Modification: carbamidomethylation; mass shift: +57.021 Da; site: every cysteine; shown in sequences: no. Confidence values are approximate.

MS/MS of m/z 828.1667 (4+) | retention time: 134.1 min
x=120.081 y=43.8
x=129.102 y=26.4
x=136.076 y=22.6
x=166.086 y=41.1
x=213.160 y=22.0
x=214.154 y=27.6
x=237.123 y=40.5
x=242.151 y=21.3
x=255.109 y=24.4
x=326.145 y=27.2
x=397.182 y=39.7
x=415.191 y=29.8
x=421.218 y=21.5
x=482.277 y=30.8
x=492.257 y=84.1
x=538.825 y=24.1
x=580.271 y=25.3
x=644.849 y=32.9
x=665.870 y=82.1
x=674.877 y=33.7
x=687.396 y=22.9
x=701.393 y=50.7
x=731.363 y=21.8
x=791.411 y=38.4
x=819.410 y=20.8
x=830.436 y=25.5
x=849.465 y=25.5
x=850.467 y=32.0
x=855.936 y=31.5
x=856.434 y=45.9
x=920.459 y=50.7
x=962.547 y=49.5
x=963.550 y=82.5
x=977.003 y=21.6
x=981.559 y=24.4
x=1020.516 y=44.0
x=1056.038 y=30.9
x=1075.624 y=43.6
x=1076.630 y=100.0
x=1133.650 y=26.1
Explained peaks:
| m/z | ion |
|---|---|
| 981.559 | y8 |
| 791.411 | y14^2 |
| 855.936 | y15^2 +E |
| 920.459 | y16^2 +E |
| 977.003 | y17^2 +L |
| 1020.516 | y18^2 +S |
| 1056.038 | y19^2 +A |
| 242.151 | b2 +QI |
| 963.550 | y8-18 |
| 482.277 | y8-18^2 |
| 214.154 | a2 |
| 856.434 | y15^2 M+1 |
Putative peptide: QIDQEKSELQASLEEAEASLEHEEGKILR [90%]
PTMs: none
Molecular formula: C139H229N39O54
Theoretical neutral mass: 3308.6372 Da
Source protein: Myosin-4 (Myh4, Q5SX39)
Location: 1536-1564
Protein's organism: Mus musculus
Residues the ladder does not order: Q1-I2, D3-Q10, A16-E21, H22-R29

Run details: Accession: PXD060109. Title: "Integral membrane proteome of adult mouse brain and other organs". Taxonomy: Mus musculus. Sample details: genotype: wild type; material: skeletal muscle; extract: integral membrane fraction (carbonate-extracted); time: adult. Digestion was done with trypsin.